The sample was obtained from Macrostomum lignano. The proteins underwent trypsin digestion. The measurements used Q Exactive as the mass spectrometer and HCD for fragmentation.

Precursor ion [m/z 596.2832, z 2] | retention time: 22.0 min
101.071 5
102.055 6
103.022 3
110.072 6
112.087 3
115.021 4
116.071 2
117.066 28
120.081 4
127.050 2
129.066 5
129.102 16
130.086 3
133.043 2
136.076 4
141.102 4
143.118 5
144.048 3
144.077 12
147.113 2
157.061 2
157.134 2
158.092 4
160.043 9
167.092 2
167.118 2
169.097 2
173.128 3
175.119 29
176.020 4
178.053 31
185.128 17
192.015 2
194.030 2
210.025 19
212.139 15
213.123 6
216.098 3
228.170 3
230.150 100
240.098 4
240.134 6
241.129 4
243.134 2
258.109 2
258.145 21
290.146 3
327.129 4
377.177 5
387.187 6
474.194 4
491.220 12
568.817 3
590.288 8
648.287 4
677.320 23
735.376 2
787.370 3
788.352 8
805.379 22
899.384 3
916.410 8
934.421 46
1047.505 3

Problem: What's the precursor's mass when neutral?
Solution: The value is 1190.552 Da, the product of (m/z − 1.00728) and 2.

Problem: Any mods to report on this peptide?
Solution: Yes, this peptide has carbamidomethylation on the N-terminus.

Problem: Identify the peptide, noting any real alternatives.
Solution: {"[Carbamidomethyl]-SLEQSVNSDR": "good"}

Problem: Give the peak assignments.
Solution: 175.12: y1; 290.15: y2; 377.18: y3; 491.22: y4; 590.29: y5; 677.32: y6; 805.38: y7; 934.42: y8; 1047.51: y9; 258.15: b2; 387.19: b3; 158.09: y1-NH3; 474.19: y4-NH3; 787.37: y7-H2O; 788.35: y7-NH3; 916.41: y8-H2O; 240.13: b2-H2O; 117.07: a1; 230.15: a2; 216.10: QS internal; 240.10: EQ-H2O internal; 243.13: LE internal; 258.11: EQ internal; 101.07: imm Q; 102.06: imm E; 112.09: imm R-NH3

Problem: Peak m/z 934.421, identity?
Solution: The ion y8 gives the peak at m/z 934.421; it corresponds to the last 8 residues (EQSVNSDR), charge 1+.

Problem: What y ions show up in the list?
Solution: y1, y2, y3, y4, y5, y6, y7, y8 and y9.

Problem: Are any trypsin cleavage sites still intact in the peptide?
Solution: Missed sites: 0.

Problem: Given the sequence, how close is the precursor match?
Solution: Error -0.8 ppm vs. calculated m/z 596.2836.